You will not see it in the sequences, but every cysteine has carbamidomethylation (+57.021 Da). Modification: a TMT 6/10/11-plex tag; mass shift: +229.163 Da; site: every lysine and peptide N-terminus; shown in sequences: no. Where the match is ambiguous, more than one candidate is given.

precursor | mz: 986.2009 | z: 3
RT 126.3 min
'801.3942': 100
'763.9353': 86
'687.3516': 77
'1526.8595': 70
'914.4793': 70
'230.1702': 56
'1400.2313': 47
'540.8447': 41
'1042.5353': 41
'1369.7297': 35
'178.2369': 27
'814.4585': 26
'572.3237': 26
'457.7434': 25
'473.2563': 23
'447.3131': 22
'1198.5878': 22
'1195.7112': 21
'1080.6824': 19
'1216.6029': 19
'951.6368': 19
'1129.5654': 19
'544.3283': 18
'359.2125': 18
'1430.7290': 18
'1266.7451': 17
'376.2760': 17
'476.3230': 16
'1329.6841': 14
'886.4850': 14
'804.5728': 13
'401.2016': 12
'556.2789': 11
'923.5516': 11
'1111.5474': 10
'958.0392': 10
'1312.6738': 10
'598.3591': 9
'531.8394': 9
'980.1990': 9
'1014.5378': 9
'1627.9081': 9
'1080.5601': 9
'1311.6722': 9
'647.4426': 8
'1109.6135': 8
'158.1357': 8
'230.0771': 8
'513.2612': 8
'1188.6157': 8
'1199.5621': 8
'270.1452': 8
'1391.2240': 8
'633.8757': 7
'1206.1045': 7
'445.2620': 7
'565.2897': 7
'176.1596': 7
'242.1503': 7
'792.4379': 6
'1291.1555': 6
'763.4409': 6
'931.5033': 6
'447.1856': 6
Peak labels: 230.0771 (internal-DN), 230.1702 (intact tag), 242.1503 (internal-LQ), 359.2125 (b1+), 376.2760 (y1+), 445.2620 (a2+), 447.1856 (internal-PYAD), 447.3131 (y2+), 473.2563 (b2+), 476.3230 (y4++), 531.8394 (y5-H2O++), 540.8447 (y5++), 544.3283 (a3+), 572.3237 (b3+), 598.3591 (y6++), 633.8757 (y7++), 687.3516 (b4+), 763.9353 (y9++), 801.3942 (b5+), 804.5728 (y3+), 814.4585 (y10++), 886.4850 (a6+), 914.4793 (b6+), 951.6368 (y4+), 958.0392 (y13++), 980.1990 (parent-H2O+++), 1014.5378 (a7+), 1042.5353 (b7+), 1080.6824 (y5+), 1129.5654 (b8+), 1195.7112 (y6+), 1198.5878 (b9-H2O+), 1216.6029 (b9+), 1266.7451 (y7+), 1291.1555 (b19++), 1311.6722 (b10-H2O+), 1312.6738 (b10-H2O+ isotope), 1329.6841 (b10+), 1430.7290 (b11+), 1526.8595 (y9+), 1627.9081 (y10+)
Best hit: ENVDNLQSSLTPYADEFKAK, 99%
Precursor error: +0.4 ppm
Matched intensity: 78%
Backbone bonds with an ion: 18 of 19
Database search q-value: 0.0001
From protein: Apolipoprotein A-IV (APOA4, M3W955)
Organism: Felis catus
Precursor neutral mass: 2955.581 Da

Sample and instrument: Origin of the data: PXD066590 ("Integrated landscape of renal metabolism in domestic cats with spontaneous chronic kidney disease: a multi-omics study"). The sample is from Felis catus. Recorded for this sample: material: kidney medulla. Cleaved with trypsin. Mass spectrometer: Orbitrap Fusion Lumos.